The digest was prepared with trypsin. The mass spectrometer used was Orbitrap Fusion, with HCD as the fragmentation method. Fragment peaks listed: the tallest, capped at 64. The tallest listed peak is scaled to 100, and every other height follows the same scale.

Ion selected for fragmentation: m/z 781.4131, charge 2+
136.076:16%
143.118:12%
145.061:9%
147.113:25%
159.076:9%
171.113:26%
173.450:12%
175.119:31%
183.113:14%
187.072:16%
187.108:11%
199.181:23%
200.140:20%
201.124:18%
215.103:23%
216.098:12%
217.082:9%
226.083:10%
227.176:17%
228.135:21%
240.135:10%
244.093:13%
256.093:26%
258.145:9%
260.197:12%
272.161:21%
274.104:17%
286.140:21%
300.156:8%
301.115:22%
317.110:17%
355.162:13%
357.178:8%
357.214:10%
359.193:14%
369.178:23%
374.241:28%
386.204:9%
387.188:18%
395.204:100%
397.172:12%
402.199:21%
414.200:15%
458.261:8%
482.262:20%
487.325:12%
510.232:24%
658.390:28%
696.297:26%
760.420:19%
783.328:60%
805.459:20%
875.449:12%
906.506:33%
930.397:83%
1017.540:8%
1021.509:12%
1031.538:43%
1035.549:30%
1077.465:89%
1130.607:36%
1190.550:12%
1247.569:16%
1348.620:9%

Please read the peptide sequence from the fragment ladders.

Precursor m/z 781.4131 at 2+ works out to 1560.812 Da neutral mass.

We read the y series from the C-terminus, starting from water plus a proton (19.018):
y1 147.113: +128.095 = K
y2 260.197: +113.084 = L/I
y3 374.241: +114.044 = N
y4 487.325: +113.084 = L/I
y6 658.390: +171.065 = a gap that may be G + N (this step gives no order)
y7 805.459: +147.069 = F
y8 906.506: +101.047 = T
y9 1035.549: +129.043 = E
What remains between the final y ion and the whole peptide (MH+)? 526.27 = an unresolved gap

From the N-terminus, the b series, with one proton (1.007) as its origin:
b2 171.113: +170.106 = a gap that may be A + V, or G + L/I (this step gives no order)
b3 300.156: +129.043 = E
b4 414.200: +114.044 = N

Joining the ladders at b 414.200 and y 1035.549: 113.08 = L/I

These steps get as far as <gap 170.106>ENLETF<gap 171.065>LNLK, leaving the gaps open. I and L are not distinguished.

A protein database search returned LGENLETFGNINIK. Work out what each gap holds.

- LG: calculated 170.106, observed 170.106
- GN: calculated 171.064, observed 171.065
The whole peptide comes to 1560.815 Da, against 1560.812 measured.

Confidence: near certain, 99%
Marked peaks:
143.12,a2
147.11,y1
171.11,b2
260.20,y2
272.16,a3
300.16,b3
301.12,GEN internal
357.18,ENL internal
357.21,y3-NH3
374.24,y3
386.20,a4
397.17,b4-NH3
414.20,b4
487.33,y4
658.39,y6
805.46,y7
906.51,y8
1017.54,y9-H2O
1035.55,y9
Probably co-isolated: SGDGIVGVDIEETIR [z=2] - b2 145.06, y1 175.12, b4 317.11, y6 760.42, y7 875.45, y9 1031.54, y10 1130.61